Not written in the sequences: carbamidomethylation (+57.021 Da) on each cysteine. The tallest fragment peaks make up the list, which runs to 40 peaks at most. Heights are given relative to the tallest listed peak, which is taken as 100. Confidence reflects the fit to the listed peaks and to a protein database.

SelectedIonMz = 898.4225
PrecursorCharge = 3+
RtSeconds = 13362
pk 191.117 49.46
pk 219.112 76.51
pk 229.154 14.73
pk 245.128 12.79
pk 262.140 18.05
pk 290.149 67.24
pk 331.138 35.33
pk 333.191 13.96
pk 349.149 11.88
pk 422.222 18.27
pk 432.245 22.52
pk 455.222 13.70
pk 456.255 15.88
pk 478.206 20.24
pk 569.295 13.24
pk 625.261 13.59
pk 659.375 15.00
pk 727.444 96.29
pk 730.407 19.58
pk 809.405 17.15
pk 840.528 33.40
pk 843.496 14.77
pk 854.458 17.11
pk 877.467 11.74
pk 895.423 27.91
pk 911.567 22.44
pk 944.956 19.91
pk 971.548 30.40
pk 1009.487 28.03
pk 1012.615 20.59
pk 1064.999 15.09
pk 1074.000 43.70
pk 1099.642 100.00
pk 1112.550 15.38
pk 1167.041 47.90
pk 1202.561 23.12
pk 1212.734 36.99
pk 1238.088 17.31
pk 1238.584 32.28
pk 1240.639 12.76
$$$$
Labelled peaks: 191.117 -> a2+ | 219.112 -> b2+ | 290.149 -> b3+ | 422.222 -> y4+ | 809.405 -> y14++ | 854.458 -> y8+ | 895.423 -> y16++ | 944.956 -> y17++ | 1009.487 -> y18++ | 1064.999 -> y19-H2O++ | 1074.000 -> y19++ | 1112.550 -> y10+ | 1167.041 -> y20++ | 1202.561 -> y21++ | 1238.088 -> y22++ | 1238.584 -> y22++ iso1 | 1240.639 -> y11+
Possible sequences:
#1 FAAAWEEVGDTFEKEETFALSSTK	secure, 99%
Molecular formula: C122H177N27O42 | Mass error: -3.3 ppm | Matched intensity: 47% | Protein: Coatomer subunit gamma-2 (COPG2, Q9UBF2) | Residues: 769-792 | Measured neutral mass: 2692.246 Da | Residues whose order the peaks leave open: F1-A2, G9-D10, T11-E13, T17-L20, S21-K24

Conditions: The sample is from Homo sapiens. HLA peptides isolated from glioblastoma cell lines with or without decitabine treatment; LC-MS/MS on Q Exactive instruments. The sample: material: glioblastoma cell line cells. These are HCD spectra.